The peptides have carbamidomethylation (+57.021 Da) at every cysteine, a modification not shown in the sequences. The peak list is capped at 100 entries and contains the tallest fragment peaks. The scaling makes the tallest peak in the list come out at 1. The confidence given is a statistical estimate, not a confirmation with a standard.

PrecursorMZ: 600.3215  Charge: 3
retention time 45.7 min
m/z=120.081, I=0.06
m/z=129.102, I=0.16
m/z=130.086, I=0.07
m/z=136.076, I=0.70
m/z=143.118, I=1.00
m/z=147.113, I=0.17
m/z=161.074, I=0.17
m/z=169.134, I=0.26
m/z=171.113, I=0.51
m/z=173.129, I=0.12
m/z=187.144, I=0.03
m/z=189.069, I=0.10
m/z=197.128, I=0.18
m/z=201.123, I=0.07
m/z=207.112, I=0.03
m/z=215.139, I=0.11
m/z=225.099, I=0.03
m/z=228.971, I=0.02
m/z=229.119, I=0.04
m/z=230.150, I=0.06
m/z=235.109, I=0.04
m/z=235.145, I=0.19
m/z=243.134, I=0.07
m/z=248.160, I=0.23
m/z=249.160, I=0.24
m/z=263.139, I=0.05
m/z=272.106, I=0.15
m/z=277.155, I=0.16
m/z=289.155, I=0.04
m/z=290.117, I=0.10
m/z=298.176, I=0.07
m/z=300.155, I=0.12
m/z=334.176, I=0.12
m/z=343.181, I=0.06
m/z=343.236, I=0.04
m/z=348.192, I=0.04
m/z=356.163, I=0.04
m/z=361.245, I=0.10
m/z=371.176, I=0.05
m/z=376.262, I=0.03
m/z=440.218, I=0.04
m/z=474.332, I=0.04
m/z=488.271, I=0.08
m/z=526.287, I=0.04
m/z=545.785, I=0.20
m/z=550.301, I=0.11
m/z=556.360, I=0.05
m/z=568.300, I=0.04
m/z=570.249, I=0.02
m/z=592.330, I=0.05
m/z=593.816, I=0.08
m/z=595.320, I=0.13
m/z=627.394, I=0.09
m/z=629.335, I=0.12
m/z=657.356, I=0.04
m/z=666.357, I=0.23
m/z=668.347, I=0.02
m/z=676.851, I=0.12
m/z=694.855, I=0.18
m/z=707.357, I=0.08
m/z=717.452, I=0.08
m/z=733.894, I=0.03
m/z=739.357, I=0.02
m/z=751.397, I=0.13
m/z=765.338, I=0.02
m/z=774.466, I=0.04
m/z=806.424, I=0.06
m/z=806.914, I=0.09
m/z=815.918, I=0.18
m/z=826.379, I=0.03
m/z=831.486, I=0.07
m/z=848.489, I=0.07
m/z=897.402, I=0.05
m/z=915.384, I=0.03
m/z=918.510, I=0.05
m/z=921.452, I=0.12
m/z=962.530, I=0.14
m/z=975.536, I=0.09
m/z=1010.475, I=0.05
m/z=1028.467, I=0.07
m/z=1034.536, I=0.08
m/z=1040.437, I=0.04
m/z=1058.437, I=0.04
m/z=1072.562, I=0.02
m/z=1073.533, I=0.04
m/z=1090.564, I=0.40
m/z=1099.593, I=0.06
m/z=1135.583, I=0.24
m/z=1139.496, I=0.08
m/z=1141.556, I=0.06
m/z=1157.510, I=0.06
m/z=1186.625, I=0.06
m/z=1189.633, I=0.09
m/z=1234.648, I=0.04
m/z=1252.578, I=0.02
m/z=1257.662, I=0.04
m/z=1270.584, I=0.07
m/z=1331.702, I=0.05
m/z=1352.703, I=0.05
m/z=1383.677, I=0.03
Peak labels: y1 (147.113) | y3 (343.236) | y5 (556.360) | y6 (627.394) | y7 (774.466) | y8 (831.486) | y9 (918.510) | y10 (975.536) | y10^2 (488.271) | y11 (1090.564) | y11^2 (545.785) | y12 (1189.633) | y12^2 (595.320) | y13 (1352.703) | y13^2 (676.851) | b2 (171.113) | b3 (334.176) | y1-H2O (129.102) | y1-NH3 (130.086) | y11-H2O (1072.562) | y11-NH3 (1073.533) | y13-NH3^2 (668.347) | a2 (143.118) | int. PV-CO (169.134) | int. PV (197.128) | int. AY-CO (207.112) | int. AY (235.109) | int. YV-CO (235.145) | int. YI-CO (249.160) | int. YV (263.139) | int. YI (277.155) | int. AYI (348.192) | int. YIY (440.218) | Imm-F (120.081) | Imm-Y (136.076)
Matches:
1. VAYIYVN(deam)GSGFAGRPVK (confidence 0.99)
Mods: deamidation on N7
Elemental formula: C84H127N21O23
Monoisotopic mass: 1797.9414 Da
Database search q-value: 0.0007
Measured neutral mass: 1797.943 Da
Order not fixed by the main ion series: V1-A2, G13-R14, P15-V16

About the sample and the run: Sample details: organism: Metallosphaera javensis; material: whole cells; treatment: none (host monoculture). The sample was digested using trypsin. The measurements used Orbitrap Exploris 480 as the mass spectrometer and HCD for fragmentation.